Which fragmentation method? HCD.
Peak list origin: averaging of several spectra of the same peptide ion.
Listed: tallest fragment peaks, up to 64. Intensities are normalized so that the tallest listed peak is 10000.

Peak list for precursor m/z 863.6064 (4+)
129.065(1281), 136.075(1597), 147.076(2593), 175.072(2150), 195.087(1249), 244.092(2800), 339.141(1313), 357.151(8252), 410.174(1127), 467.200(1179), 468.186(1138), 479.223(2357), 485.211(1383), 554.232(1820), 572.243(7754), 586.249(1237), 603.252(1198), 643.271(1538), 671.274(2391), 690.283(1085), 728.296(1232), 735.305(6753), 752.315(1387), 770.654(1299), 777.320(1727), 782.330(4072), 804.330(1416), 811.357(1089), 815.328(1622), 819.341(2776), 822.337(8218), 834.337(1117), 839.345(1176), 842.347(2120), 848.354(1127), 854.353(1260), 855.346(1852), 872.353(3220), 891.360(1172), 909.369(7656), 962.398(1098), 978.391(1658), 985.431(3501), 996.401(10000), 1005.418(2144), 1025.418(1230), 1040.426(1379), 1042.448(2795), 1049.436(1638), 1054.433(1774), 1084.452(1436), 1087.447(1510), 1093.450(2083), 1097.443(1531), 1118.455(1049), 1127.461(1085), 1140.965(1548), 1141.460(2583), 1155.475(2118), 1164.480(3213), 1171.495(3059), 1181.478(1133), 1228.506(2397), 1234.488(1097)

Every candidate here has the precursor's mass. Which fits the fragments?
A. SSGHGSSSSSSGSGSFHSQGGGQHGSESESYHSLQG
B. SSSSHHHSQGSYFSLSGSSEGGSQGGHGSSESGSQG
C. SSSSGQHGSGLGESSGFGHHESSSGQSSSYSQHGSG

Select C (SSSSGQHGSGLGESSGFGHHESSSGQSSSYSQHGSG). b and y ions matched: 4 for A, 3 for B and 25 for C.

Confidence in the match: 99%
Explained peaks: y4 (357.151) | y5 (485.211) | y6 (572.243) | y7 (735.305) | y8 (822.337) | y9 (909.369) | y10 (996.401) | y12 (1181.478) | y20²⁺ (1025.418) | y22²⁺ (1097.443) | y23²⁺ (1140.965) | b2 (175.072) | b7 (671.274) | b8 (728.296) | b9 (815.328) | b10 (872.353) | b11 (985.431) | b12 (1042.448) | b13 (1171.495) | b13²⁺ (586.249) | b21²⁺ (1005.418) | b25²⁺ (1164.480) | b26²⁺ (1228.506) | b26³⁺ (819.341) | b27³⁺ (848.354) | y4-H2O (339.141) | y5-H2O (467.200) | y5-NH3 (468.186) | y6-H2O (554.232) | y8-H2O (804.330) | y9-H2O (891.360) | y10-H2O (978.391) | b3-H2O (244.092) | b22-NH3²⁺ (1040.426) | b24-NH3²⁺ (1127.461) | b25-H2O²⁺ (1155.475) | a2 (147.076) | a7 (643.271) | HG internal (195.087) | SGQH internal (410.174) | imm(Y) (136.075) | y23²⁺ 13C (1141.460)